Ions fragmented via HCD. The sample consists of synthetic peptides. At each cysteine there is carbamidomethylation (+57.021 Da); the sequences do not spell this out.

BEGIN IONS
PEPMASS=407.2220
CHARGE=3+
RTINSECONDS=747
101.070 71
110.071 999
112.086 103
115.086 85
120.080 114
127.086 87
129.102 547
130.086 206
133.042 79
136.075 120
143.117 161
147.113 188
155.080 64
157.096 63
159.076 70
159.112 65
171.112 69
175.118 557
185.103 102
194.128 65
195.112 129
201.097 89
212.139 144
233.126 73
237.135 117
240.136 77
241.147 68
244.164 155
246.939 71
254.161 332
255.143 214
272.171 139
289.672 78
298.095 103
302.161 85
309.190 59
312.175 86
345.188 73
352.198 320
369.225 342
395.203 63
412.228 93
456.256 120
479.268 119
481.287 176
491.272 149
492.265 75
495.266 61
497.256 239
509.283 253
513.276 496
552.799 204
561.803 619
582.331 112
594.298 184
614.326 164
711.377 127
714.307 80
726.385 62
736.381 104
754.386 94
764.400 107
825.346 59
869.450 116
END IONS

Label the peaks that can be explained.
175.118: y1 | 272.171: y2 | 369.225: y3 | 456.256: y4 | 513.276: y5 | 614.326: y6 | 711.377: y7 | 869.450: y9 | 561.803: y11++ | 195.112: b2 | 509.283: b5 | 255.143: b5++ | 764.400: b8 | 254.161: y2-H2O | 352.198: y3-NH3 | 495.266: y5-H2O | 552.799: y11-H2O++ | 491.272: b5-H2O | 345.188: b7-H2O++ | 481.287: a5 | 159.076: int(AS) | 412.228: int(PRAS) | 112.086: imm(R-NH3)

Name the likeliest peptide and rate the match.
PPRASPTGSPPR
Conf.: very high

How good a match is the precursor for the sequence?
Computed m/z 407.2229, giving -2.2 ppm error.

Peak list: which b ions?
b2, b5 and b8.

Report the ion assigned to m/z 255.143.
m/z 255.143 is due to b5++, that is, the first 5 residues (PPRAS), charge 2+.

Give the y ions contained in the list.
y1, y2, y3, y4, y5, y6, y7, y9 and y11.